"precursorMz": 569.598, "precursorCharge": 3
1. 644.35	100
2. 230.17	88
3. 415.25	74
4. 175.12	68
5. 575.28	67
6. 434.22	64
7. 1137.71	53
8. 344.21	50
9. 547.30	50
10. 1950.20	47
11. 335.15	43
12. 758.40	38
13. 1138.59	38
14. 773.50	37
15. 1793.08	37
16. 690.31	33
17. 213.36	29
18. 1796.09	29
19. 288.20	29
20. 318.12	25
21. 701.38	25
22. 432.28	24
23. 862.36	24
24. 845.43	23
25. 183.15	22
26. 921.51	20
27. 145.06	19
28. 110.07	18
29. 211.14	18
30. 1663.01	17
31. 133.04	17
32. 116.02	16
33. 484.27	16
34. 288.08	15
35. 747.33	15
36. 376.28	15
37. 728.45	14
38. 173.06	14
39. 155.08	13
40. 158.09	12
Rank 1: [TMT6plex]-NAC[Carbamidomethyl]N[Deamidated]GDSGGPLVC[Carbamidomethyl]R
Match probability: 99%
Mods: a TMT 6/10/11-plex tag on the N-terminus, carbamidomethylation on C3, deamidation on N4 and carbamidomethylation on C13
Elemental formula: C64[13C]4H112N21[15N]O25S2
Matched intensity: 68%
Cleavages seen: 13 of 13
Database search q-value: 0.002
Protein match: Kallikrein-7 (KLK7, P49862)
Observed mass: 1705.772 Da
Assigned peaks:
133.04: C(cam) immonium
145.06: internal SG
155.08: internal GP
158.09: y1-NH3
173.06: internal N[Deamidated]G
175.12: y1
183.15: internal PL-CO
211.14: internal PL
230.17: intact tag
288.08: internal N[Deamidated]GD
318.12: y2-NH3
335.15: y2
344.21: b1
415.25: b2
434.22: y3
547.30: y4
575.28: b3
644.35: y5
690.31: b4
701.38: y6
747.33: b5
758.40: y7
845.43: y8
862.36: b6

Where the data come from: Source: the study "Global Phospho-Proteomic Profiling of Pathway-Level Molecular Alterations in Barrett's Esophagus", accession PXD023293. Sample organism: Homo sapiens. Sample details: material: esophageal biopsy; multiplexed: Barrett's esophagus, paired adjacent normal and non-Barrett's control biopsies. The protein sample was treated with trypsin for digestion. Spectrometer: Q Exactive HF-X. Where isotope peaks gave a fragment's charge, it was converted to its singly charged m/z.